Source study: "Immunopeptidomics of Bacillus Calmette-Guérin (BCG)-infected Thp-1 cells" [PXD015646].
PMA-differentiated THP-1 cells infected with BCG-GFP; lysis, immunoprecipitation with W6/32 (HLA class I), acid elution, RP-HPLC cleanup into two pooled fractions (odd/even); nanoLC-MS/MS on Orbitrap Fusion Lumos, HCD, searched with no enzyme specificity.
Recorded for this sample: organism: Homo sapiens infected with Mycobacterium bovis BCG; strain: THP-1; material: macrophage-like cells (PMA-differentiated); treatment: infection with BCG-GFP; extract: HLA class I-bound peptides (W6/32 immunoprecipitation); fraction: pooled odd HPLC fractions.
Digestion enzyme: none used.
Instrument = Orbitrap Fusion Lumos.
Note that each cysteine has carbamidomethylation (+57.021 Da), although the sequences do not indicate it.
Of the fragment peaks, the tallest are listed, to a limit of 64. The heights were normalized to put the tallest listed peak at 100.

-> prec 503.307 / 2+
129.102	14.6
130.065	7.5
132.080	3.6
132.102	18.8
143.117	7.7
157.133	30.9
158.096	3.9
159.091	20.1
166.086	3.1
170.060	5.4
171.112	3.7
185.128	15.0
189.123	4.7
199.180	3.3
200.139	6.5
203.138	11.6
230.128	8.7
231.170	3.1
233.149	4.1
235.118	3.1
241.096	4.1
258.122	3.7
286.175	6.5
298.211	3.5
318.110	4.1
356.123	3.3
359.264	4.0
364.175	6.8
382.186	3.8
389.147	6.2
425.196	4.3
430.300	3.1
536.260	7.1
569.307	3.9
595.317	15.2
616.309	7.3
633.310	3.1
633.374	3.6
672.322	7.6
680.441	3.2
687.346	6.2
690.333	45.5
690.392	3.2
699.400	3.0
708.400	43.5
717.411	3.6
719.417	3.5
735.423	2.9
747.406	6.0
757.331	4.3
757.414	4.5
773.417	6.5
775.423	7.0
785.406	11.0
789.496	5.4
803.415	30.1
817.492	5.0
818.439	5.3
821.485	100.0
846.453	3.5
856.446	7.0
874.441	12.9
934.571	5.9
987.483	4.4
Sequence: ALLIRSYGL, near certain
Mods: none; Explained intensity: 42%; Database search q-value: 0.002; Protein match: Phosphatidylserine synthase 1 (PTDSS1, P48651); Protein positions: 180-188; Residues whose order the peaks leave open: R5-Y7
Fragment matches: 132.102: y1; 189.123: y2; 595.317: y5; 708.400: y6; 821.485: y7; 934.571: y8; 185.128: b2; 298.211: b3; 817.492: b7; 171.112: y2-H2O; 690.392: y6-H2O; 157.133: a2; 789.496: a7